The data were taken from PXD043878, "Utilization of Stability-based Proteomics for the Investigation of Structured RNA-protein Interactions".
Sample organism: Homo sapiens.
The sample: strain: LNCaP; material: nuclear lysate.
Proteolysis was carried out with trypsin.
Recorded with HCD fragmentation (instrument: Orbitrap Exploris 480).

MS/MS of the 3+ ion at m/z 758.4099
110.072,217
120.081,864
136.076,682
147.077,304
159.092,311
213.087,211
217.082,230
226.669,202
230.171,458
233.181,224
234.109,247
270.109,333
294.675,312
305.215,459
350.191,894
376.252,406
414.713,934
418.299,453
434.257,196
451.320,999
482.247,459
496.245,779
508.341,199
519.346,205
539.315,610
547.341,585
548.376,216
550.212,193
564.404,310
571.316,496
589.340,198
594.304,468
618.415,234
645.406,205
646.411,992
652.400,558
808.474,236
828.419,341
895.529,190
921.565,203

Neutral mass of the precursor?
With 1.00728 as the proton mass, (m/z − 1.00728) × 3 = 2272.208 Da.

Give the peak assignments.
451.32 y1+ +K[TMTpro] | 564.40 y2+ +L | 808.47 y4+ +ED | 921.57 y5+ +L | 434.26 b1+ +[TMTpro]-E | 571.32 b2+ +H | 350.19 b3++ +Q | 828.42 b4+ +E | 414.71 b4++ | 496.25 b5++ +Y | 594.30 b7-H2O++ | 110.07 imm(H) | 120.08 imm(F) | 136.08 imm(Y) | 305.22 whole tag

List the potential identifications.
[TMTpro]-EHQEYITFLEDLK[TMTpro]
Reliability: firm

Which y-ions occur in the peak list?
y1, y2, y4 and y5.